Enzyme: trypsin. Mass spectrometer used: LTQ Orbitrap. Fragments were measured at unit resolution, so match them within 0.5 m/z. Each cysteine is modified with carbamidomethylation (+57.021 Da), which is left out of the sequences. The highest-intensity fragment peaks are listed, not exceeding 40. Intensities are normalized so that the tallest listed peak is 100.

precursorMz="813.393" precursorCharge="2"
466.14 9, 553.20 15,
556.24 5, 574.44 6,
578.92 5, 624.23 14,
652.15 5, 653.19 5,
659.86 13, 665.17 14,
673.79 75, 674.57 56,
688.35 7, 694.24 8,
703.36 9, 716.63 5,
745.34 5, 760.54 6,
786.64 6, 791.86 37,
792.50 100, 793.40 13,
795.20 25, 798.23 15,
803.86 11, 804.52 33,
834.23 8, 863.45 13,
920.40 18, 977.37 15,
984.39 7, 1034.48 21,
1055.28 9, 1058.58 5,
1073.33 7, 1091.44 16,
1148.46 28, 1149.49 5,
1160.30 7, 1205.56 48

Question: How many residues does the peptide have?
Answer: 19 residues.

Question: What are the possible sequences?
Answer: YGSLGGGGGGAPAASSFGR - confident

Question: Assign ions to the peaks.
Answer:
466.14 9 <y4>, 553.20 15 <y5>,
556.24 5 <?>, 574.44 6 <?>,
578.92 5 <?>, 624.23 14 <y6>,
652.15 5 <?>, 653.19 5 <?>,
659.86 13 <y16^2>, 665.17 14 <?>,
673.79 75 <?>, 674.57 56 <?>,
688.35 7 <b9-H2O>, 694.24 8 <y17-H2O^2>,
703.36 9 <y17^2>, 716.63 5 <?>,
745.34 5 <b10-H2O>, 760.54 6 <?>,
786.64 6 <?>, 791.86 37 <?>,
792.50 100 <y8>, 793.40 13 <y8 M+1>,
795.20 25 <?>, 798.23 15 <?>,
803.86 11 <?>, 804.52 33 <p-H2O^2>,
834.23 8 <b11>, 863.45 13 <y9>,
920.40 18 <y10>, 977.37 15 <y11>,
984.39 7 <b13-H2O>, 1034.48 21 <y12>,
1055.28 9 <?>, 1058.58 5 <?>,
1073.33 7 <?>, 1091.44 16 <y13>,
1148.46 28 <y14>, 1149.49 5 <y14 M+1>,
1160.30 7 <?>, 1205.56 48 <y15>

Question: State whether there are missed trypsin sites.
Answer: No.

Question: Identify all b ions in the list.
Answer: b11.

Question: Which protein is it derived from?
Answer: Eukaryotic translation initiation factor (Os02g0595800, A0A0P0VL58), residues 175 to 193.

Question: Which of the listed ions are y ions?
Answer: y4, y5, y6, y8, y9, y10, y11, y12, y13, y14, y15, y16 and y17.